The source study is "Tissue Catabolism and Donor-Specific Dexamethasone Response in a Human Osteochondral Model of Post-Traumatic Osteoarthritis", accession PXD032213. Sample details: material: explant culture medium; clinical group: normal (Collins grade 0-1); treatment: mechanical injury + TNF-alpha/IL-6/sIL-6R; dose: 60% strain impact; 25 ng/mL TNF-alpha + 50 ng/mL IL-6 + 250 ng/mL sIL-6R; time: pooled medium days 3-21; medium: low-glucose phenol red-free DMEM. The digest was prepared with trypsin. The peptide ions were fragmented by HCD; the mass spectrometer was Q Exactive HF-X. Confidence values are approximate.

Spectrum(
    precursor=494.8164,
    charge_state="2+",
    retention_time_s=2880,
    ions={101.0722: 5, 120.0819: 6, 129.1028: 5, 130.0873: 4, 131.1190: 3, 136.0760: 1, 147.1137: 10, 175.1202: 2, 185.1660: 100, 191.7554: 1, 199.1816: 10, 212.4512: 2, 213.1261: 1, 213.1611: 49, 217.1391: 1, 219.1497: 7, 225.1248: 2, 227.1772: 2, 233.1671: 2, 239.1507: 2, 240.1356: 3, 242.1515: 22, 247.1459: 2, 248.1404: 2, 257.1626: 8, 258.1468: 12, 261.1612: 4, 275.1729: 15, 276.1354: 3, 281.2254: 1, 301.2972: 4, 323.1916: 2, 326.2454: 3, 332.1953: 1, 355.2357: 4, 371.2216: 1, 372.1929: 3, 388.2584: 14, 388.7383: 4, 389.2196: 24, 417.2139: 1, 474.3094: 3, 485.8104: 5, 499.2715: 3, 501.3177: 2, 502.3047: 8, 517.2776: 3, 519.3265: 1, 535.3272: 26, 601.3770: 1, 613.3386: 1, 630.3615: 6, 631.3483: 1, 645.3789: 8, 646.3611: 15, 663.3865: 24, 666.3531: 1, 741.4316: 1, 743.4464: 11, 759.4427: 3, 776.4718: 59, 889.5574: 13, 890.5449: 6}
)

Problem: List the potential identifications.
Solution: VLIQFLQK [99%]

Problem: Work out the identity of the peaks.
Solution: y1 147.1137, y2 275.1729, y3 388.2584, y4 535.3272, y5 663.3865, y5²⁺ 332.1953, y6 776.4718, y6²⁺ 388.7383, y7 889.5574, b2 213.1611, b3 326.2454, b5 601.3770, y1-H2O 129.1028, y1-NH3 130.0873, y2-H2O 257.1626, y2-NH3 258.1468, y5-NH3 646.3611, y6-NH3 759.4427, a2 185.1660, precursor-H2O²⁺ 485.8104, internal LI-CO 199.1816, internal LI 227.1772, internal FL-CO 233.1671, internal IQ 242.1515, internal QF-CO 248.1404, internal FL 261.1612, internal QF 276.1354, internal LIQ 355.2357, internal IQF 389.2196, internal LIQF 502.3047, internal QFLQ 517.2776, immonium Q 101.0722, immonium F 120.0819

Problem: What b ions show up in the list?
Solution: b2, b3 and b5.